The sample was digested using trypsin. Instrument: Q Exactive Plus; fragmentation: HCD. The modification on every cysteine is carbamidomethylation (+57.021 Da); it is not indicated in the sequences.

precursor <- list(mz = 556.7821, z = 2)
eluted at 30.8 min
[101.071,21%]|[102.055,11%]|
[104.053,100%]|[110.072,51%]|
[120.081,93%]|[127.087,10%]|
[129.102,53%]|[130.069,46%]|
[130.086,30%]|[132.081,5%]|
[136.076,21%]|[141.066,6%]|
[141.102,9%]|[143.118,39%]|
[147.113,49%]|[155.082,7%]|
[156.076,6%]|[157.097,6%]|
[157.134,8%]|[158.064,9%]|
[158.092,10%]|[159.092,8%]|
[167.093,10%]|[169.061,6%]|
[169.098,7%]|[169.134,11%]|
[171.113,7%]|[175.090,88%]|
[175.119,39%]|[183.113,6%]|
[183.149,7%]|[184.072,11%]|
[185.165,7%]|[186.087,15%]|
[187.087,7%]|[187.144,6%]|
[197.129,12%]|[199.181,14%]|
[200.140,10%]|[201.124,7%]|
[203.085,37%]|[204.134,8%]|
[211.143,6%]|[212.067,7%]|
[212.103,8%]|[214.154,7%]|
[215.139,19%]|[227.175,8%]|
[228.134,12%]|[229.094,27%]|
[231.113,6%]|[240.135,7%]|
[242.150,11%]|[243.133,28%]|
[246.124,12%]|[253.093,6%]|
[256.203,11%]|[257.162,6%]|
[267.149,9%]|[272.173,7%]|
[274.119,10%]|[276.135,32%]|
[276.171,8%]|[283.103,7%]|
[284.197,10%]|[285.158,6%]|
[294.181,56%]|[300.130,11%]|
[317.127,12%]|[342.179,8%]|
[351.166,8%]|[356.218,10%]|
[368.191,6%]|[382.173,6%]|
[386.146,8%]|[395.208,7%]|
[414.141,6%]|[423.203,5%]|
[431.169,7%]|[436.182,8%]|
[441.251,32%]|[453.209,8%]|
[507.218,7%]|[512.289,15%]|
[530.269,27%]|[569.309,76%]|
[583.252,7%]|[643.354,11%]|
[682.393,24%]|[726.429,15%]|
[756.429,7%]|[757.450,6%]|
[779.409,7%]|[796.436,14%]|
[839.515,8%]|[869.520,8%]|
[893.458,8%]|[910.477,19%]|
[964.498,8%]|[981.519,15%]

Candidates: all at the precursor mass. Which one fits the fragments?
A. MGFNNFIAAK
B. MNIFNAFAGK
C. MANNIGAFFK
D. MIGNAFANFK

C - MANNIGAFFK. Matching the b and y ions to the spectrum gives 2 for A, 3 for B, 13 for C and 3 for D.

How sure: 0.99
Peaks accounted for: immonium M at 104.053; immonium F at 120.081; y1-18 at 129.102; y1-17 at 130.086; int IG-28 at 143.118; y1 at 147.113; int AN-28 at 158.092; int IG at 171.113; a2 at 175.090; int AN at 186.087; int NI-28 at 200.140; b2 at 203.085; int NI at 228.134; int NN at 229.094; int IGA at 242.150; int GAF at 276.135; y2-18 at 276.171; y5^2 at 285.158; y2 at 294.181; int ANN at 300.130; b3 at 317.127; int NNI at 342.179; b4-17 at 414.141; int GAFF at 423.203; b4 at 431.169; y3 at 441.251; y4 at 512.289; y5 at 569.309; y6 at 682.393; y7-17 at 779.409; y7 at 796.436; y8-17 at 893.458; y8 at 910.477; y9-17 at 964.498; y9 at 981.519